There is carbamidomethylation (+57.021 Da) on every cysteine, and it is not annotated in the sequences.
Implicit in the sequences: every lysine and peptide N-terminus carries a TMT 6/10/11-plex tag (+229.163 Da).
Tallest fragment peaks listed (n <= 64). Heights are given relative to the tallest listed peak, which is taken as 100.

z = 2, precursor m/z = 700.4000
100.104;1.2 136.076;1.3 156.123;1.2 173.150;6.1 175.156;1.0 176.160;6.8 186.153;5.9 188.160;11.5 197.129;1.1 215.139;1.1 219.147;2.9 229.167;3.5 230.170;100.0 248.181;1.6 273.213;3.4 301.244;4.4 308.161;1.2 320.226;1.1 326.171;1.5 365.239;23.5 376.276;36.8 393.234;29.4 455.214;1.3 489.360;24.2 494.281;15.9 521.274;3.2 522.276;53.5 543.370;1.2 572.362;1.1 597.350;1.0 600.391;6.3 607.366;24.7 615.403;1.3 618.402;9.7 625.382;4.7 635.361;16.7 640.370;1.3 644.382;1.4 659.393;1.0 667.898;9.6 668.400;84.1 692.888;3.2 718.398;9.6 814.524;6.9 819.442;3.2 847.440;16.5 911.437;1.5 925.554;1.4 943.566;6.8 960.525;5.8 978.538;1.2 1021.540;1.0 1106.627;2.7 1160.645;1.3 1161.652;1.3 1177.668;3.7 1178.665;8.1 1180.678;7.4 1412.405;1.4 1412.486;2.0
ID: YEIM[+15.9949]EIK, near certain, 99%
Modifications: oxidation on M4
Calculated monoisotopic mass: 1398.7834 Da
Precursor mass error: +1.4 ppm
Matched intensity: 80%
Stretches of unproven order: none
Peak labels:
m/z 136.08: immonium Y
m/z 230.17: intact tag
m/z 365.24: a1
m/z 376.28: y1
m/z 393.23: b1
m/z 489.36: y2
m/z 494.28: a2
m/z 522.28: b2
m/z 600.39: y3-H2O
m/z 607.37: a3
m/z 618.40: y3
m/z 635.36: b3
m/z 668.40: prec-CH4SO 2+
m/z 718.40: b4-CH4SO
m/z 814.52: y5-CH4SO
m/z 847.44: b5-CH4SO
m/z 911.44: b5
m/z 943.57: y6-CH4SO
m/z 960.53: b6-CH4SO

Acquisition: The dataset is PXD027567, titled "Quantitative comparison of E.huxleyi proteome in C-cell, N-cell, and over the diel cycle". Derived from Emiliania huxleyi. The proteins underwent trypsin digestion. Instrument used: Q Exactive HF. Fragmentation used: HCD.